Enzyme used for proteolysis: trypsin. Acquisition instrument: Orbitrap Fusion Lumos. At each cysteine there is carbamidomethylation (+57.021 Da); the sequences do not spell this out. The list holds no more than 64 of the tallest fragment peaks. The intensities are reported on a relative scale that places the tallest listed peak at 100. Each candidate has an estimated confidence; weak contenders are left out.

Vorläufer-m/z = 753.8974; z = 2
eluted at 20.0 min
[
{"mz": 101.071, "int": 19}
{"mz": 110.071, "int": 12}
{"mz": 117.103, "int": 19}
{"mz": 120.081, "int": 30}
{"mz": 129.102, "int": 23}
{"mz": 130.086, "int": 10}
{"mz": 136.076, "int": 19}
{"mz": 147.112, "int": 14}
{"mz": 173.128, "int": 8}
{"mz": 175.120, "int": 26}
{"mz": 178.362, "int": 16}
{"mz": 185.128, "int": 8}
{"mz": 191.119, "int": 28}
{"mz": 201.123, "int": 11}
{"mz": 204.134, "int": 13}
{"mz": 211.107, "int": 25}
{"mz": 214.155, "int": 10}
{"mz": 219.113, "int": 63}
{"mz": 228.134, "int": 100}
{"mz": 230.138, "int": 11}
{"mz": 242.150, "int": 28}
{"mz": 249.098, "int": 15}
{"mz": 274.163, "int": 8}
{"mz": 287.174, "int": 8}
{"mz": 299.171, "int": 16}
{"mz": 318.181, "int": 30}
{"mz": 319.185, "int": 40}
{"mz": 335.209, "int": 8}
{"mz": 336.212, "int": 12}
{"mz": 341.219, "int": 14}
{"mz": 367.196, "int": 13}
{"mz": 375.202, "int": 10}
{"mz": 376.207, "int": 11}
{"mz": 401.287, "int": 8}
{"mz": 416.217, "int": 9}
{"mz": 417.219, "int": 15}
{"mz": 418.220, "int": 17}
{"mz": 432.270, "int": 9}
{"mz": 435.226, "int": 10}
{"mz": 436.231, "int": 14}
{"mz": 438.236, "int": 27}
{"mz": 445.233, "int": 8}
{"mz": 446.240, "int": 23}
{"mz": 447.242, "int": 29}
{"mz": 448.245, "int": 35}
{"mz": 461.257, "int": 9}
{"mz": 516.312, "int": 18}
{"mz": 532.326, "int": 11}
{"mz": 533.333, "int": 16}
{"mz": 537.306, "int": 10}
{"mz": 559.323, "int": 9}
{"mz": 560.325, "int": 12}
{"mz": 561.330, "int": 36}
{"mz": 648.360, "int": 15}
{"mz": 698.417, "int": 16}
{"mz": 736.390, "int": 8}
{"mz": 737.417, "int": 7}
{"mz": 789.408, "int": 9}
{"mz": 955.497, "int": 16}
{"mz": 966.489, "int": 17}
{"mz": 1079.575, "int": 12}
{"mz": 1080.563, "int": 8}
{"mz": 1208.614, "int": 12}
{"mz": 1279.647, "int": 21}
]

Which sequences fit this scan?
1. VQAEINDSLVAYGK 99%

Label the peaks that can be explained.
b2 (228.134); y4 (438.236); b2-NH3 (211.107); y1-H2O (129.102); y12 (1279.647); immonium Q (101.071); immonium Y (136.076); y9 (966.489); b3 (299.171); y1 (147.112); y3 (367.196); y2 (204.134); y10 (1079.575); y11 (1208.614); y1-NH3 (130.086); y5 (537.306); y7 (737.417)